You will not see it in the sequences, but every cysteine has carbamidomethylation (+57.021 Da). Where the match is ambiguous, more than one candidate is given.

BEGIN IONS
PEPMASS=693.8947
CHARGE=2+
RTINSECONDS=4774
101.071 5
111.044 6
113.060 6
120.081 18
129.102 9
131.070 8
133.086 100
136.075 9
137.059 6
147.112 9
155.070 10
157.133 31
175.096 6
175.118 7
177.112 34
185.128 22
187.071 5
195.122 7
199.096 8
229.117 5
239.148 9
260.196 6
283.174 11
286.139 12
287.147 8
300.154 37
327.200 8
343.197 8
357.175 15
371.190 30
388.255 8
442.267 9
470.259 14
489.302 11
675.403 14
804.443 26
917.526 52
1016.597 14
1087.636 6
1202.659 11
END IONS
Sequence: ALDAVIESVTGALK 0.99
Calculated mass: 1385.7766 Da | Precursor error: -1.3 ppm | Intensity explained: 55% | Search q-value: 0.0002 | Observed mass: 1385.775 Da | Residues whose order the peaks leave open: A1-L2, S8-V9, G11-A12
Peak identities:
- y1, 147.112
- y2, 260.196
- y4, 388.255
- y5, 489.302
- y7, 675.403
- y8, 804.443
- y9, 917.526
- y10, 1016.597
- y11, 1087.636
- y12, 1202.659
- b2, 185.128
- b3, 300.154
- b4, 371.190
- b5, 470.259
- y1-H2O, 129.102
- a2, 157.133
- a4, 343.197
- a5, 442.267
- int DA, 187.071
- int LD, 229.117
- int DAV, 286.139

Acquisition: The proteins underwent trypsin digestion. These are HCD spectra acquired on Q Exactive.